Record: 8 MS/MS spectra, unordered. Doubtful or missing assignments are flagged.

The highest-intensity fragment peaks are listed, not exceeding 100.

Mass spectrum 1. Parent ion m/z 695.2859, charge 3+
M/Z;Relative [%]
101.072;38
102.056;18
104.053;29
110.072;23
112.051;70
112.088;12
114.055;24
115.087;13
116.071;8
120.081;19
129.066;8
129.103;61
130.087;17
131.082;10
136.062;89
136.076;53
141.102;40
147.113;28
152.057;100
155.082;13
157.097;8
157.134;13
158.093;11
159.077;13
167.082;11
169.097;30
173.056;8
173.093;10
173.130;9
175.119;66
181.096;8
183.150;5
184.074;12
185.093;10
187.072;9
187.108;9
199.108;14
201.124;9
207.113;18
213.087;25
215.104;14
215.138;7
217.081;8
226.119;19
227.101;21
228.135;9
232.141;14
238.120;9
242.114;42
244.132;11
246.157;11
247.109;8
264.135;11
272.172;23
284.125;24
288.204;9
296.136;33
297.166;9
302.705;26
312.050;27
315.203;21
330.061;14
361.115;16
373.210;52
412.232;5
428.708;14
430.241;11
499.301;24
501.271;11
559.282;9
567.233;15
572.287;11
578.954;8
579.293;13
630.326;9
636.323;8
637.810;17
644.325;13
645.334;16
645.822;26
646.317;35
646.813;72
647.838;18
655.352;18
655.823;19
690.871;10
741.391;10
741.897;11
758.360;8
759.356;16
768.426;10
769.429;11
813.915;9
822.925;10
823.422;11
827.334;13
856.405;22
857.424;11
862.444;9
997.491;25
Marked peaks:
mz,ion
147.11,y1
373.21,y3
187.11,y3^2+
644.33,y6
759.36,y7
856.41,y8
428.71,y8^2+
173.09,b2
129.10,y1-H2O
130.09,y1-NH3
155.08,b2-H2O
242.11,b3-H3PO4
102.06,immonium E
104.05,immonium M
Matches:
* ATS[+79.9663]EDVEMVDAPDAAEPEK [0.75]
* AT[+79.9663]SEDVEMVDAPDAAEPEK [0.15]
Same sequence; the site is what is uncertain.
Protein match: Nucleolar protein 56 (NCU06943, Q7S0H3)

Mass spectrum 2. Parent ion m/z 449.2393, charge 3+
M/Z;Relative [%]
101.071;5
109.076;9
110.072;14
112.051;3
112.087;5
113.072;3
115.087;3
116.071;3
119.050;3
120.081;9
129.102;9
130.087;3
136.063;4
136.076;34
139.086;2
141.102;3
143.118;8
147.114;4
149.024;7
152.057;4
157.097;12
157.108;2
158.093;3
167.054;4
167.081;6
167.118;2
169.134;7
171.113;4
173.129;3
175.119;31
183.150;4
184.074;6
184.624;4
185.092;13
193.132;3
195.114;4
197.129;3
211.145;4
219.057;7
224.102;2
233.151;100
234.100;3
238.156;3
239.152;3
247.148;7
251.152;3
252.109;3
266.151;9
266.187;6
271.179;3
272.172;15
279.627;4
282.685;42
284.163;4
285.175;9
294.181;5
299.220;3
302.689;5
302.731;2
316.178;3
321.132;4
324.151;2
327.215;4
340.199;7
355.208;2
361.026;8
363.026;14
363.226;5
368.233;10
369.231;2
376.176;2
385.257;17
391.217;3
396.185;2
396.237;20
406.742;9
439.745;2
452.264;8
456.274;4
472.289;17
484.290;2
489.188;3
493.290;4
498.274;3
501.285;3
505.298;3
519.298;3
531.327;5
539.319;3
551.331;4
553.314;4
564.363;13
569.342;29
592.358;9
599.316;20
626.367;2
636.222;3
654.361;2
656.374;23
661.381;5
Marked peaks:
mz,ion
175.12,y1
385.26,y3
193.13,y3^2+
472.29,y4
569.34,y5
285.18,y5^2+
656.37,y6
327.22,b3
157.11,y1-H2O
158.09,y1-NH3
271.18,y2-NH3
368.23,y3-NH3
551.33,y5-H2O
396.24,b4-H3PO4
493.29,b5-H3PO4
247.15,b5-H3PO4^2+
592.36,b6-H3PO4
340.20,b7-H3PO4^2+
299.22,a3
266.15,PVS-H2O internal
284.16,PVS internal
112.09,immonium R-NH3
Matches:
* RAVS[+79.9663]PVSPSPLR [0.98]
Mods: phosphorylation on S4
Protein match: Calmodulin (NCU00171, Q7RXB6)
Residues whose order the peaks leave open: R1-V3, S4-V6, P10-L11

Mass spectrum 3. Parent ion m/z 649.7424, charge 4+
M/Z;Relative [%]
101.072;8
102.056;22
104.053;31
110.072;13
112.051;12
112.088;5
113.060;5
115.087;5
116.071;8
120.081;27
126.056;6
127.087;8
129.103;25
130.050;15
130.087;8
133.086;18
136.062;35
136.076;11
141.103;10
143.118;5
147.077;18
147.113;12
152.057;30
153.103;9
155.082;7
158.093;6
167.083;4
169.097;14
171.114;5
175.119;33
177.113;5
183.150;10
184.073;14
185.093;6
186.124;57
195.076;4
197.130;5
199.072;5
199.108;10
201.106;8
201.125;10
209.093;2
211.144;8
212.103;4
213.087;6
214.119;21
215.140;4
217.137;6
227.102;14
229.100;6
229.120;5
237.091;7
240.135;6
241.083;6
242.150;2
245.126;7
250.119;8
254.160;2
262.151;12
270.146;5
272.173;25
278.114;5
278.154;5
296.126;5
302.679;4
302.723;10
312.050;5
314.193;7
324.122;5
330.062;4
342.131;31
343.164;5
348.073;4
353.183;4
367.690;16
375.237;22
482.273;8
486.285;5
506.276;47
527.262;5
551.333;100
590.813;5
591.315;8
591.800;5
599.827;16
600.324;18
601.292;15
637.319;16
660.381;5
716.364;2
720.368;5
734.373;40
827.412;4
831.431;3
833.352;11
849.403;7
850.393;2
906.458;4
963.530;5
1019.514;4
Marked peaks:
mz,ion
175.12,y1
262.15,y2
375.24,y3
506.28,y4
637.32,y5
734.37,y6
367.69,y6^2+
849.40,y7
214.12,b2
343.16,b3
158.09,y1-NH3
245.13,y2-NH3
716.36,y6-H2O
186.12,a2
324.12,PED-H2O internal
342.13,PED internal
102.06,immonium E
104.05,immonium M
112.09,immonium R-NH3
Matches:
* NVEEDNES[+79.9663]DLS[+79.9663]EPEDPMMLSR [0.90]
Mods: phosphorylation on S8 and phosphorylation on S11
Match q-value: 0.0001
Protein match: Zuotin (NCU03009, Q1K934)
Residues whose order the peaks leave open: N1-V2, E4-E14

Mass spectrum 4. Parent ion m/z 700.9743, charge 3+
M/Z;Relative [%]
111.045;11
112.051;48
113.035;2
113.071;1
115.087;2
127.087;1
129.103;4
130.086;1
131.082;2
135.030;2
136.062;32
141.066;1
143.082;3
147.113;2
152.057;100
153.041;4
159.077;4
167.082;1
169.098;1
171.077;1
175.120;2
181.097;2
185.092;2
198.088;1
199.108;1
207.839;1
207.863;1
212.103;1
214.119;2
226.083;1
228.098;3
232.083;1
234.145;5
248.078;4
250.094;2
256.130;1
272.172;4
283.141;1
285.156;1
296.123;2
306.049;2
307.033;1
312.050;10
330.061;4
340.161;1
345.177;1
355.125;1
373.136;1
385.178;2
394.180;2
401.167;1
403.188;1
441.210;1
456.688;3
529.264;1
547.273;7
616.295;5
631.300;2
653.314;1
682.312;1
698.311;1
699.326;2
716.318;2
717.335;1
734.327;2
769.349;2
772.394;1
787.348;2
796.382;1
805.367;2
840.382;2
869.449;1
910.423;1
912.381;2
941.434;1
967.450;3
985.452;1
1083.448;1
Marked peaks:
mz,ion
147.11,y1
234.15,y2
547.27,y5
912.38,y8
456.69,y8^2+
1083.45,y11
159.08,b2
734.33,b9
805.37,b10
129.10,y1-H2O
130.09,y1-NH3
345.18,y3-H2O
529.26,y5-H2O
616.30,y6-H3PO4
717.34,y7-H3PO4
985.45,y11-H3PO4
141.07,b2-H2O
228.10,b3-H2O
716.32,b9-H2O
787.35,b10-H2O
131.08,a2
Matches:
* ASSTTGSAAAAAAGGGPTS[+79.9663]PSESK [0.85]
* other [0.15]
Mods: phosphorylation on S19
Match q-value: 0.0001
Protein match: DNA polymerase epsilon subunit D (NCU03073, Q7SDT7)
Residues whose order the peaks leave open: A1-S2, S3-A9, P17-S19, P20-E22

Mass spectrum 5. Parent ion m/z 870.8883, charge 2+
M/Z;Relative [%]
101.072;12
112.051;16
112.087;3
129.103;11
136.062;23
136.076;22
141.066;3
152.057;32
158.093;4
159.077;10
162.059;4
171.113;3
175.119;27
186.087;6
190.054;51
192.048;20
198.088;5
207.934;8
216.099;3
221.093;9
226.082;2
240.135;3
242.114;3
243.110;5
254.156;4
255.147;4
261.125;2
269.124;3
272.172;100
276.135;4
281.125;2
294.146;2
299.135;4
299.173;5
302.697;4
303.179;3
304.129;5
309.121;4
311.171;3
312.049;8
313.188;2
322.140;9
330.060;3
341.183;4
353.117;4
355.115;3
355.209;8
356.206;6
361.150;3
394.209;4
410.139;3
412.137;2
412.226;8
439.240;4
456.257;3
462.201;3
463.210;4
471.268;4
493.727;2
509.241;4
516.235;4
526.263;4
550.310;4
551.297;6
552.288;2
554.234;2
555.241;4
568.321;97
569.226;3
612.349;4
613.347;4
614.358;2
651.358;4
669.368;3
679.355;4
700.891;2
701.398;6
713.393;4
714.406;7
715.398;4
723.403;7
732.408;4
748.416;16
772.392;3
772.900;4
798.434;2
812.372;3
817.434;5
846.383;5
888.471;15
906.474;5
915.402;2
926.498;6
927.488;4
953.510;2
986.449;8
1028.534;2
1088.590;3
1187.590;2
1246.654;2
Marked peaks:
mz,ion
175.12,y1
303.18,y2
471.27,y4
568.32,y5
846.38,y7
171.11,b2
299.17,b3
158.09,y1-NH3
356.21,y3-H2O
551.30,y5-NH3
651.36,y6-H3PO4
748.42,y7-H3PO4
915.40,y8-H3PO4
986.45,y9-H3PO4
493.73,y9-H3PO4^2+
526.26,b6-H2O
243.11,GQG internal
394.21,PPAQ internal
101.07,immonium Q
112.09,immonium R-NH3
Matches:
* LGQGTSIAS[+79.9663]PT[+79.9663]PPAQR [0.75]
* LGQGTS[+79.9663]IASPT[+79.9663]PPAQR [0.10]
* LGQGT[+79.9663]SIASPT[+79.9663]PPAQR [0.05]
Same sequence; the site is what is uncertain.
Protein match: Uncharacterized protein (NCU08709, Q1K8W1)

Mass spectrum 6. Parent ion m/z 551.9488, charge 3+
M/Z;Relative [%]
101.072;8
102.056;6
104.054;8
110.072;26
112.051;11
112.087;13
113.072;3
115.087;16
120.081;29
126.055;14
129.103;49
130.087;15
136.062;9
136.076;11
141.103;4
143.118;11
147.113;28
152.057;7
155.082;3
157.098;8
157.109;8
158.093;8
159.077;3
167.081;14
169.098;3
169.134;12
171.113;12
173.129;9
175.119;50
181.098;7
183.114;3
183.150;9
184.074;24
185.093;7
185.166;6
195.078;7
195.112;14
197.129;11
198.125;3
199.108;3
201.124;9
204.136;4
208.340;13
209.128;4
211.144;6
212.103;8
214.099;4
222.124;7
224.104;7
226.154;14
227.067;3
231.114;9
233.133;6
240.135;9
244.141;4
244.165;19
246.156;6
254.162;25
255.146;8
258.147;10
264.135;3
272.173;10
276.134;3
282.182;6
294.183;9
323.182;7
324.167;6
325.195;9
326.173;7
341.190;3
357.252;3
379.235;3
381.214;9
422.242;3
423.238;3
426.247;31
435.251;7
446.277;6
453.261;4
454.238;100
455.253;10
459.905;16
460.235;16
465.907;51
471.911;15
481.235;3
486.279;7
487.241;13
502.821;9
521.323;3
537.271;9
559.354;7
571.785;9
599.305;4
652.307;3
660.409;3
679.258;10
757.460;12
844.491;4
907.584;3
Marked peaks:
mz,ion
175.12,y1
446.28,y4
559.35,y5
660.41,y6
757.46,y7
379.24,y7^2+
844.49,y8
244.14,b2
157.11,y1-H2O
158.09,y1-NH3
679.26,b6-H2O
101.07,immonium Q
112.09,immonium R-NH3
Matches:
* RSSQAS[+79.9663]ISPTIASIR [0.45]
* RSS[+79.9663]QASISPTIASIR [0.35]
* RSSQASIS[+79.9663]PTIASIR [0.05]
* other [0.15]
Same sequence; the site is what is uncertain.
Protein match: Uncharacterized protein (NCU05311, Q7S8M3)

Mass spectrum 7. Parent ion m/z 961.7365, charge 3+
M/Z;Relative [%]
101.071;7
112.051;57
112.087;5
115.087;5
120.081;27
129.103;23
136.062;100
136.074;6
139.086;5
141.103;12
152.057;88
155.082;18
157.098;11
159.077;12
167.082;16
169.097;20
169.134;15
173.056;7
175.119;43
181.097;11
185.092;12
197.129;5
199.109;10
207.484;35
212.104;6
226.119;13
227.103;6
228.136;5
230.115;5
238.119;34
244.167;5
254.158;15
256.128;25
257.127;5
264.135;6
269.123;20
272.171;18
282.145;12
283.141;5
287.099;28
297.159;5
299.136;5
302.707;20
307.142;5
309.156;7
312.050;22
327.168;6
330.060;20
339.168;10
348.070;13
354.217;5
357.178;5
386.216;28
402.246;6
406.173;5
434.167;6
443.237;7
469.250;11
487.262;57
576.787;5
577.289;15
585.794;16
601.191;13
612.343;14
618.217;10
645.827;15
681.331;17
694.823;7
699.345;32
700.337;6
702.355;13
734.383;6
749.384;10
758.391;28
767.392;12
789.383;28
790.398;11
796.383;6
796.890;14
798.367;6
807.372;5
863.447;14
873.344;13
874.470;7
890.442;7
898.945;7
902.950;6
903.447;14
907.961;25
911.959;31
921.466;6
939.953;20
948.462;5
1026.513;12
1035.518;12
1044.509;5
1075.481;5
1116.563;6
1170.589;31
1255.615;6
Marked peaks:
mz,ion
175.12,y1
386.22,y3
487.26,y4
699.35,y6
694.82,y12^2+
807.37,y15^2+
173.06,b2
287.10,b3
434.17,b4
469.25,y4-H2O
681.33,y6-H2O
645.83,y12-H3PO4^2+
758.39,y15-H3PO4^2+
798.37,y15-H2O^2+
907.96,y18-H3PO4^2+
618.22,b6-H3PO4
873.34,b9-H3PO4
406.17,a4
226.12,PGA internal
238.12,PGT-H2O internal
256.13,PGT internal
283.14,GAPG internal
327.17,TPGA internal
357.18,GTPT internal
112.09,immonium R-NH3
120.08,immonium F
Matches:
* DGNFS[+79.9663]DPGTPTTPGAPGT[+79.9663]PRTPDTPNR [0.50]
* DGNFS[+79.9663]DPGTPTTPGAPGTPRT[+79.9663]PDTPNR [0.15]
* DGNFSDPGT[+79.9663]PTTPGAPGTPRT[+79.9663]PDTPNR [0.10]
* DGNFSDPGT[+79.9663]PTTPGAPGT[+79.9663]PRTPDTPNR [0.05]
* other [0.20]
Same sequence; the site is what is uncertain.
Protein match: Extracellular mutant protein 11 C-terminal domain-containing protein (NCU08826, Q7S8Y9)

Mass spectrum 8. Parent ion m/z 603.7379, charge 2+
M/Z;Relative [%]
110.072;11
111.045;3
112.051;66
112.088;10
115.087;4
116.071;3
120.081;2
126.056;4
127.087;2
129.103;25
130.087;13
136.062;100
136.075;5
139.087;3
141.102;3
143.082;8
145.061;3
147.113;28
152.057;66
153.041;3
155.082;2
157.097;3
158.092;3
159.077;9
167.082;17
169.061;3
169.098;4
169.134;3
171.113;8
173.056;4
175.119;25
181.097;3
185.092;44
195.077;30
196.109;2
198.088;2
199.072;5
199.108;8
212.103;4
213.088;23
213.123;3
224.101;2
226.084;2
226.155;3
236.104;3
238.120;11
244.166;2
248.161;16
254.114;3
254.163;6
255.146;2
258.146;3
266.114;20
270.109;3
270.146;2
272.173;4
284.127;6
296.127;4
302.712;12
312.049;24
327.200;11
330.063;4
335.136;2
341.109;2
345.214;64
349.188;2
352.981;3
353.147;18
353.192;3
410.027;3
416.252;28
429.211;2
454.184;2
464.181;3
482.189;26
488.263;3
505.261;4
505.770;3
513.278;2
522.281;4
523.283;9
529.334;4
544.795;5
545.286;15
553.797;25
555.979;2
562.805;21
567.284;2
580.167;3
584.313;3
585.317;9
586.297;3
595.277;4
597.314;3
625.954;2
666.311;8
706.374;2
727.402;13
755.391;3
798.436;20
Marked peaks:
mz,ion
147.11,y1
248.16,y2
345.21,y3
416.25,y4
529.33,y5
129.10,y1-H2O
130.09,y1-NH3
327.20,y3-H2O
727.40,y7-H3PO4
798.44,y8-H3PO4
213.09,b2-H3PO4
284.13,b3-H3PO4
580.17,b5-H3PO4
270.15,APT internal
Matches:
* [+42.0106]-S[+79.9663]TAS[+79.9663]EIAPTK [0.70]
* [+42.0106]-ST[+79.9663]AS[+79.9663]EIAPTK [0.30]
Same sequence; the site is what is uncertain.
Protein match: uracil phosphoribosyltransferase (NCU01446, V5ILW3)

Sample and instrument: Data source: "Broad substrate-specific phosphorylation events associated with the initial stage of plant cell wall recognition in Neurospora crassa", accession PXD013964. The origin of the sample is Neurospora crassa. Proteolytic enzyme: trypsin. Acquired on Q Exactive.